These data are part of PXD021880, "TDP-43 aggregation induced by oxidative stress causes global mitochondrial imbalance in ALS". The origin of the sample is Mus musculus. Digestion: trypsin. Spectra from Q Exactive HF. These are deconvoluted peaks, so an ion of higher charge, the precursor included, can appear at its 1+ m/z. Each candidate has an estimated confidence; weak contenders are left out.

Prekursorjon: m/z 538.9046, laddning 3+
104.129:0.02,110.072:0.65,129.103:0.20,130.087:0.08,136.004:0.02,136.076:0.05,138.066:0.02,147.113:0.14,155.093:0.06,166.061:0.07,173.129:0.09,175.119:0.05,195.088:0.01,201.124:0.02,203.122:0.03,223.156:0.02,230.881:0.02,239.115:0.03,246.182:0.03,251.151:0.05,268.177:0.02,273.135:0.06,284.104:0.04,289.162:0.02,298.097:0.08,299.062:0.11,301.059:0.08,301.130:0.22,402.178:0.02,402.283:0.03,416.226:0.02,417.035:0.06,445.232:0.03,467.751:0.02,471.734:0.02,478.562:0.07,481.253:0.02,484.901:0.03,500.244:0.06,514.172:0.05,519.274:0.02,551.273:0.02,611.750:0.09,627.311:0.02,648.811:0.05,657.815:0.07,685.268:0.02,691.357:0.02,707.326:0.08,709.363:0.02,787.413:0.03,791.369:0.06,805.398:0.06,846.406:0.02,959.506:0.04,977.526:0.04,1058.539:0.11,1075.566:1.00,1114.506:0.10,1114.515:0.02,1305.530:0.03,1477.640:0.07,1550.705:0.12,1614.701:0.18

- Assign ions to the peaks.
  147.113 is y1+ +K, 246.182 is y2+ +V, 445.232 is y7++, 551.273 is y9++ +PD, 1477.640 is y12+ +C(cam)SE, 298.097 is b2+ +HC(cam), 514.172 is b4+ +SE, 611.750 is b10++, 685.268 is b11++ +M(ox), 129.103 is y1-H2O+, 130.087 is y1-NH3+, 519.274 is y9-CH4SO++, 1305.530 is b11-CH4SO+, 1614.701 is p+, 110.072 is immonium H

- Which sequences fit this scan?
  * HC(cam)SEPDRPNEM(ox)VK [99%]

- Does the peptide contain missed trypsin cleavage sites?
  None present.

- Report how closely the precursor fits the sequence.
  Error -0.4 ppm vs. calculated m/z 538.9048.

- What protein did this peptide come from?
  Putative gag-pol protein (gag-pol, A0A346I7J8), residues 971 to 983 (shared; other genes: 5).

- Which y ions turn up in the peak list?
  y1, y2, y7, y9 and y12.